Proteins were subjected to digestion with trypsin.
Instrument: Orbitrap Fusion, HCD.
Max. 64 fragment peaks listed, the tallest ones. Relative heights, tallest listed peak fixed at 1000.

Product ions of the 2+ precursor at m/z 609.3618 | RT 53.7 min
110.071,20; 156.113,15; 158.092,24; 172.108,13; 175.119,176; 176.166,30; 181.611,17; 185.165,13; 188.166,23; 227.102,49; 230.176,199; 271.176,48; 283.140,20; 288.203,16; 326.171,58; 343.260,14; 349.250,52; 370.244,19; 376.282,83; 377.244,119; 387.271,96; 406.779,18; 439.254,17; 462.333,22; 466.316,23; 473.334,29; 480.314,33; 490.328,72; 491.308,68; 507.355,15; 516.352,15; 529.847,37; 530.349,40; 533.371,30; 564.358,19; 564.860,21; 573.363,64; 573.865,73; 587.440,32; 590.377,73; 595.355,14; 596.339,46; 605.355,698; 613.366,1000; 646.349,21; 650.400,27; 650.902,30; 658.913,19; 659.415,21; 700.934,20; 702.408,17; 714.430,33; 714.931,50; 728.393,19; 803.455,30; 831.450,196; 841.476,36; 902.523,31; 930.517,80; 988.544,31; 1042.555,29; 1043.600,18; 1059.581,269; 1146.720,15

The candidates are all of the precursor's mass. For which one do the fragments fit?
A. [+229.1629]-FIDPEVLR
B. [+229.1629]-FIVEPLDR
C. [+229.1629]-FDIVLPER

Option A. Matched b and y fragment ions: 13 for A, 6 for B and 6 for C.

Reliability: confident
Labelled peaks:
ion	m/z
y1	175.12
y2	288.20
y3	387.27
y5	613.37
y6	728.39
y7	841.48
b1	377.24
b2	490.33
b3	605.36
b4	702.41
b5	831.45
b6	930.52
b7	1043.60
y1-NH3	158.09
y2-NH3	271.18
y3-NH3	370.24
y5-H2O	595.36
y5-NH3	596.34
a1	349.25
a2	462.33
a5	803.46
a6	902.52
internal PE	227.10
internal IDP	326.17
internal PEVL	439.25